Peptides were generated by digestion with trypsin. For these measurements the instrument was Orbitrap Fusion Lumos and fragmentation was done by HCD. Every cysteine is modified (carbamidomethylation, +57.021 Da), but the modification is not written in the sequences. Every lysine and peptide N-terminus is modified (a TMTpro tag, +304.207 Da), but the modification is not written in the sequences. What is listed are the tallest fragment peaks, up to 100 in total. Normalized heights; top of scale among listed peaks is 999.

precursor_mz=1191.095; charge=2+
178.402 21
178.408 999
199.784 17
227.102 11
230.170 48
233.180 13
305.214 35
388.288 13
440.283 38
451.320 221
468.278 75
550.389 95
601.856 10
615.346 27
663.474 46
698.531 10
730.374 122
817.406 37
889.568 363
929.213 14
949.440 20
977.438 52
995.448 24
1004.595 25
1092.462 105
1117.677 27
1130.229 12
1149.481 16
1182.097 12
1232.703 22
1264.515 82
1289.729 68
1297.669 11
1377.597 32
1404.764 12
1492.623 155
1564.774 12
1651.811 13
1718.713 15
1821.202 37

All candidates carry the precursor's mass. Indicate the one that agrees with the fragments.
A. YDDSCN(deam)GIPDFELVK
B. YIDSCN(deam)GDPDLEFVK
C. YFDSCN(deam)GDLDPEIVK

Option C. Series b and y, matched ions: 5 for A, 3 for B and 22 for C.

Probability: 0.99
Peak annotations:
- 227.10: internal-PE
- 305.21: cleaved tag
- 440.28: a1
- 451.32: y1
- 468.28: b1
- 550.39: y2
- 615.35: b2
- 663.47: y3
- 730.37: b3
- 817.41: b4
- 889.57: y5
- 949.44: a5
- 977.44: b5
- 1004.60: y6
- 1092.46: b6
- 1117.68: y7
- 1149.48: b7
- 1182.10: prec-H2O^2
- 1232.70: y8
- 1264.52: b8
- 1289.73: y9
- 1377.60: b9
- 1404.76: y10
- 1492.62: b10
- 1564.77: y11
- 1651.81: y12
- 1718.71: b12